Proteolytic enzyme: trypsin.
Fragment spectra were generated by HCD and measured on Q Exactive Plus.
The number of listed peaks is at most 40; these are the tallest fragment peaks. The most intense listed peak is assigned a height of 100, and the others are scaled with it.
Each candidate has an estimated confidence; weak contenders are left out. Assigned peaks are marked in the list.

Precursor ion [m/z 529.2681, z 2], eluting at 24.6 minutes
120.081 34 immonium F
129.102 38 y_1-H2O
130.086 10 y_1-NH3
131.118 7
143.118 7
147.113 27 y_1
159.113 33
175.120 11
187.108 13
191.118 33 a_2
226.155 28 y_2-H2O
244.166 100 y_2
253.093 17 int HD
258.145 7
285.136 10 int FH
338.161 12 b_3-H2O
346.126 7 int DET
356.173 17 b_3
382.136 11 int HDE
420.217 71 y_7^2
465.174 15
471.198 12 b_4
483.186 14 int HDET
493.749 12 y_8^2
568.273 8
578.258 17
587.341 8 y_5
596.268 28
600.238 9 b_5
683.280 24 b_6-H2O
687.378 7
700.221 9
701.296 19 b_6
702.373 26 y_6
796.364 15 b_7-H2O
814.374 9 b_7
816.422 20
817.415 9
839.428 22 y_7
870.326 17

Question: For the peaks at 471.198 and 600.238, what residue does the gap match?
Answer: Spacing 129.040 -> glutamate (E), residue mass 129.043.

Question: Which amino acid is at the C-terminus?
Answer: K = lysine.

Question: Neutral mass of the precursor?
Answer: With 1.00728 as the proton mass, (m/z − 1.00728) × 2 = 1056.522 Da.

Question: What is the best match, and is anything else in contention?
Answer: AFHDETLPK, probability 0.99

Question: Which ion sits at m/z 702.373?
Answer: m/z 702.373 is labelled y_6, which refers to the last 6 residues (DETLPK), charge 1+.

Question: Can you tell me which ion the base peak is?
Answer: m/z 244.166 is identified as y_2, representing the last 2 residues (PK), charge 1+.

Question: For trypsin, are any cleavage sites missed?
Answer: Zero missed sites.